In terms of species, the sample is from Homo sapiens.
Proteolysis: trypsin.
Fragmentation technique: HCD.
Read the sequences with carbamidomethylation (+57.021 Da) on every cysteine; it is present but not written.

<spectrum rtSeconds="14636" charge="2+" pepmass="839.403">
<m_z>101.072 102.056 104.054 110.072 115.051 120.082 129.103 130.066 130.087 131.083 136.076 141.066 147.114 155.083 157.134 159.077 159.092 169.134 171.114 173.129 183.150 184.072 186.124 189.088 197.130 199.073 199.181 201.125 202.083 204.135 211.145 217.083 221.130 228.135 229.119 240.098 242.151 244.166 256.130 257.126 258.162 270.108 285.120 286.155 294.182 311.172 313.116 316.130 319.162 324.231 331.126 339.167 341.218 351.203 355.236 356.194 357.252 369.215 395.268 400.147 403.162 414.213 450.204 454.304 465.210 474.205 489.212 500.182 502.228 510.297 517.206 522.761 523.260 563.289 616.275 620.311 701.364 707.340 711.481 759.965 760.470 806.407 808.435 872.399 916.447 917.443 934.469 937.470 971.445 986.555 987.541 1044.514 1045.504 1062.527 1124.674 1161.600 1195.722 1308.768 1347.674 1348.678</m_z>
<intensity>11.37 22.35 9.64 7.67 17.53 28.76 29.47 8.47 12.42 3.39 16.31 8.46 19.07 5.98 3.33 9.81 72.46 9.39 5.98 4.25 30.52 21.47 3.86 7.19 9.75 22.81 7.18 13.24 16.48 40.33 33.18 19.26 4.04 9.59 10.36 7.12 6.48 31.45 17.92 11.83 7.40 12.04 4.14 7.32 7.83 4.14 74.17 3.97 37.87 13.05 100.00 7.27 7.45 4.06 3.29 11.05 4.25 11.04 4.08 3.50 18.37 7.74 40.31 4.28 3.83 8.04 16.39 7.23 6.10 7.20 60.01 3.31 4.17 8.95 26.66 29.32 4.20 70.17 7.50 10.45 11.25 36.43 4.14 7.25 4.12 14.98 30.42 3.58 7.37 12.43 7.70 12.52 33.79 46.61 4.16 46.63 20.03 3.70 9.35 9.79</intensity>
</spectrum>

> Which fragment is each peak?
147.114 y(1), 204.135 y(2), 319.162 y(3), 450.204 y(4), 563.289 y(5), 620.311 y(6), 707.340 y(7), 806.407 y(8), 934.469 y(9), 1062.527 y(10), 1161.600 y(11), 1347.674 y(12), 115.051 b(1), 202.083 b(2), 331.126 b(3), 517.206 b(4), 616.275 b(5), 872.399 b(7), 129.103 y(1)-H2O, 130.087 y(1)-NH3, 186.124 y(2)-H2O, 916.447 y(9)-H2O, 917.443 y(9)-NH3, 1044.514 y(10)-H2O, 1045.504 y(10)-NH3, 522.761 y(10)-H2O++, 523.260 y(10)-NH3++, 184.072 b(2)-H2O, 313.116 b(3)-H2O, 489.212 a(4), 171.114 int GL, 189.088 int SE-CO, 199.073 int SE-H2O, 217.083 int SE, 228.135 int VQ, 257.126 int QQ, 258.162 int WV-CO, 286.155 int WV, 316.130 int EW, 356.194 int VQQ, 403.162 int SEW, 414.213 int WVQ, 502.228 int SEWV, 101.072 imm. Q, 102.056 imm. E, 104.054 imm. M, 159.092 imm. W, 1348.678 y(12) M+1

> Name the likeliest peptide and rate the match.
(carb)-ASEWVQQVSGLMDGK
Probability correct: 0.99

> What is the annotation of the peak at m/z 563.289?
It is y(5) at m/z 563.289: the last 5 residues (LMDGK), charge 1+.

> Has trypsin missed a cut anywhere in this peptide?
Missed sites: 0.

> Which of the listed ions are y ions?
y1, y2, y3, y4, y5, y6, y7, y8, y9, y10, y11 and y12.